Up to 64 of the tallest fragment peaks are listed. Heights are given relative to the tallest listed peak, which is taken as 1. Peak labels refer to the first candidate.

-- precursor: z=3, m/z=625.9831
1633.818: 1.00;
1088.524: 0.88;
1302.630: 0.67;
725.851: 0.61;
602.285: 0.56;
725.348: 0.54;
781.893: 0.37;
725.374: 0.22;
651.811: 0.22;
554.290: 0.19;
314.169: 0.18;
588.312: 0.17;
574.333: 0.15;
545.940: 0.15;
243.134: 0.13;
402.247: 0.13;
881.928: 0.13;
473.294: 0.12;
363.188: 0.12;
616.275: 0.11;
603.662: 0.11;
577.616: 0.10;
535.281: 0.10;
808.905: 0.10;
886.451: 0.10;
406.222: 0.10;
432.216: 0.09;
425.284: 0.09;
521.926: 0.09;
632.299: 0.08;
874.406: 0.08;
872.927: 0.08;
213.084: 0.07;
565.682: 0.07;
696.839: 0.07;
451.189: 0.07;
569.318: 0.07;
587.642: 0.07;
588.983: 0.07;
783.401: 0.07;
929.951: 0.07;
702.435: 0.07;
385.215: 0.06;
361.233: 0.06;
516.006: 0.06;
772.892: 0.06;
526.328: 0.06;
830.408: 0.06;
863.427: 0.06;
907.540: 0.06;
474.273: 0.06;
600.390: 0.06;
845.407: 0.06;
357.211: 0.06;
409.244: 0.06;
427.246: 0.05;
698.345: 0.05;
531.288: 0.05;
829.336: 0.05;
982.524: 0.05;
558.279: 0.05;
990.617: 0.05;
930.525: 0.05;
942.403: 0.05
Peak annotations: b(2) (243.134); b(3) (314.169); y(7) 2+ (363.188); y(4)-NH3 (385.215); y(4) (402.247); b(4)-H2O (409.244); b(5) (574.333); y(6) (588.312); y(11) 2+ (602.285); y(12) 2+ (651.811); y(13) 2+ (725.348); y(7) (725.374); y(13) 2+ M+1 (725.851); y(14)-H2O 2+ (772.892); y(14) 2+ (781.893); y(15)-NH3 2+ (808.905); y(8)-NH3 (845.407); y(16)-H2O 2+ (872.927); y(16) 2+ (881.928); y(10) (1088.524); y(12) (1302.630); y(15) (1633.818)
Suggested sequence: LEALFVDPEHHDAGIGR
Assignment confidence: 99%
Theoretical neutral mass: 1874.9275 Da | Mass error: -0.0 ppm | Bonds covered: 10 of 16 | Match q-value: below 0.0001 | Measured neutral mass: 1874.927 Da | Order not shown by the fragments: P8-H10, D12-A13, G14-R17

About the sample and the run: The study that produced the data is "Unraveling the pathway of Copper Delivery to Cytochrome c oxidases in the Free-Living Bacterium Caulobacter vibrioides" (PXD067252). Organism(s): Caulobacter vibrioides NA1000. Conditions of this sample: strain: NA1000; material: whole cells. Protein digestion was performed with trypsin. The mass spectrometer used for acquisition was timsTOF Pro.